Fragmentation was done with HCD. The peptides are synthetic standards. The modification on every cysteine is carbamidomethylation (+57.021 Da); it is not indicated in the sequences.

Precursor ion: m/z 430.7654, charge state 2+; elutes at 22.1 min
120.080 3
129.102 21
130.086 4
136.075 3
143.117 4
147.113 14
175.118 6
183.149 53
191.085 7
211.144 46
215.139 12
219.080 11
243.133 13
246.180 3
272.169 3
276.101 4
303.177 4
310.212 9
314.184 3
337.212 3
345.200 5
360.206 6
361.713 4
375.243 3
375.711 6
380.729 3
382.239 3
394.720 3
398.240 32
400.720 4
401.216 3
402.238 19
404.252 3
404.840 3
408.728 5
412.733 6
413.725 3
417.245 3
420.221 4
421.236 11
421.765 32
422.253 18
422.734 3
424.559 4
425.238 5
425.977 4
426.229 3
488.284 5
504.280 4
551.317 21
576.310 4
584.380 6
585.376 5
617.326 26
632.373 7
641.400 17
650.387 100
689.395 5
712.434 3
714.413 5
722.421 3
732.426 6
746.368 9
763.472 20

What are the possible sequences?
PIVFKEK
ID confidence: 99%

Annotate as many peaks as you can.
650.387 y5, 183.149 a2, 211.144 b2, 421.765 precursor-H2O^2, 551.317 y4, 129.102 y1-H2O, 763.472 y6, 422.253 precursor-NH3^2, 147.113 y1, 310.212 b3, 632.373 y5-H2O, 585.376 b5, 714.413 b6, 130.086 y1-NH3, 504.280 VFKE internal, 382.239 y6^2, 404.252 y3, 120.080 imm. F

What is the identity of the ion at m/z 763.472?
mz=763.472; ion=y6; description=the last 6 residues (IVFKEK), charge 1+

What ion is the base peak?
The peak at m/z 650.387 comes from y5, that is, the last 5 residues (VFKEK), charge 1+.